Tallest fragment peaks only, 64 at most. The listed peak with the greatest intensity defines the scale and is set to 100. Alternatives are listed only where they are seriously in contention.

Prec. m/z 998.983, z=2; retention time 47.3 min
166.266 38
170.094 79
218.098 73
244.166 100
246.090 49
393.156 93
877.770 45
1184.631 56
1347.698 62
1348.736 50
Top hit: NMFEQYGYVVEVFFPK
Estimated probability: 90%
Molecular formula: C97H133N19O25S
Theoretical neutral mass: 1995.9441 Da
Cleavages seen: 5 of 15
Stretches of unproven order: N1-M2, E4-Q5, G7-F14, P15-K16
Fragment ions:
218.10,a2
244.17,y2
246.09,b2
393.16,b3
1184.63,y10
1347.70,y11

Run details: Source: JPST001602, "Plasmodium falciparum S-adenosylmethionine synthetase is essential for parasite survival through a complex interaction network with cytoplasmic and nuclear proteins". Sample details: organism: Plasmodium falciparum; strain: NF54; extract: streptavidin pull-down of biotinylated proteins; method: nanoLC-MS/MS Orbitrap Exploris 480 DDA positive mode. Enzyme: trypsin. The technique used to fragment the peptides was HCD.